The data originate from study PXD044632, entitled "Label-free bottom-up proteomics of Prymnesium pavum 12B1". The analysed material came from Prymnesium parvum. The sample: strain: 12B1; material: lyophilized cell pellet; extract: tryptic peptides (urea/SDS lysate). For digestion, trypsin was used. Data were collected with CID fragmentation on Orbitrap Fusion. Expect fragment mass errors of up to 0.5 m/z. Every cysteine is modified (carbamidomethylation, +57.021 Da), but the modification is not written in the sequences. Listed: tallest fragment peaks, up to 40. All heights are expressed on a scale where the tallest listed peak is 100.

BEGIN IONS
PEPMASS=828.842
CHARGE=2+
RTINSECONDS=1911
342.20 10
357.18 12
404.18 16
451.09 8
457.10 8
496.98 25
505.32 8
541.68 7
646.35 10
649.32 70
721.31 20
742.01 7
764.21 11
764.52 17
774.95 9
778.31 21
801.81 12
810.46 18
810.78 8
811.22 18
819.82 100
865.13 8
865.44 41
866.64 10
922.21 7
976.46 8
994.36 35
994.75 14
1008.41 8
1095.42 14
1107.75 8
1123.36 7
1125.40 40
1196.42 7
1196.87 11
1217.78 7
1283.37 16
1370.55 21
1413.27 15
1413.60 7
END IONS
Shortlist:
1. QSASSAMESESGTCPK (confidence 99%)
Modifications: only the fixed ones; Monoisotopic mass: 1655.6767 Da; Bonds covered: 13 of 15; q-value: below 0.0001; Protein match: EF-hand domain-containing protein (AB1Y20_013495, A0AB34IG11); Residues: 267-282; Neutral mass: 1655.669 Da; Order taken from the database: Q1-S2, P15-K16
Fragment ions: 357.18 -> b4-NH3, 404.18 -> y3, 505.32 -> y4, 646.35 -> b7-NH3, 649.32 -> y6, 721.31 -> y14^2, 778.31 -> y7, 819.82 -> precursor-H2O^2, 865.44 -> y8, 866.64 -> y8 M+1, 976.46 -> y9-H2O, 994.36 -> y9, 1008.41 -> b10, 1095.42 -> b11, 1125.40 -> y10, 1196.42 -> y11, 1283.37 -> y12, 1370.55 -> y13, 1413.60 -> b14